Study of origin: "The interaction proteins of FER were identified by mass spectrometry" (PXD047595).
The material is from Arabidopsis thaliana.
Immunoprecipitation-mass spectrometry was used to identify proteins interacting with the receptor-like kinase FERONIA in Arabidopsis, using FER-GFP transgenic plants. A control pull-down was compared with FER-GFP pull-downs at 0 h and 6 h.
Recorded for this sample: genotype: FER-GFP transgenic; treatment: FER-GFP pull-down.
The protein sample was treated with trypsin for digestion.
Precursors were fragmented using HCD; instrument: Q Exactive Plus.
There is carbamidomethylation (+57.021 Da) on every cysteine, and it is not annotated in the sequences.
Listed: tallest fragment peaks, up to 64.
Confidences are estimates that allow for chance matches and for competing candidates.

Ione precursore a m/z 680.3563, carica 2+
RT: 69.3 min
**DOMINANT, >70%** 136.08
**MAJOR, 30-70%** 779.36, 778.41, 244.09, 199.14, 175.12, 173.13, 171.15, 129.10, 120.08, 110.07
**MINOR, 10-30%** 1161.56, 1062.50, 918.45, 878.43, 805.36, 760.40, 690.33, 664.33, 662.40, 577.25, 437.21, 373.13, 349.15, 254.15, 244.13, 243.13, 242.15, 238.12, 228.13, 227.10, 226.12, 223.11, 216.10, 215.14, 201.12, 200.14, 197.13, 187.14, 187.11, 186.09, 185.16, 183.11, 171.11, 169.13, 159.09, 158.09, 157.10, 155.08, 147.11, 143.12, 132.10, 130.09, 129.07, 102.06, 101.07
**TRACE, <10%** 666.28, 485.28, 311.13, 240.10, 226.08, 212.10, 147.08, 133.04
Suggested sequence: VVVGSLDLNQCR
Conf.: 99%
Formula: C56H98N18O19S
Monoisotopic mass: 1358.6976 Da
Precursor error: +0.3 ppm
Matched intensity: 25%
Cleavages seen: 7 of 11
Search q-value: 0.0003
Residues whose order the peaks leave open: G4-S5, N9-C11
Fragment annotation:
171.15 → a2
175.12 → y1
199.14 → b2
1062.50 → y9
690.33 → y5
1161.56 → y10
101.07 → Q immonium
805.36 → y6
226.12 → internal-VGS-H2O
918.45 → y7
244.13 → internal-VGS
577.25 → y4
158.09 → y1-NH3
133.04 → C(cam) immonium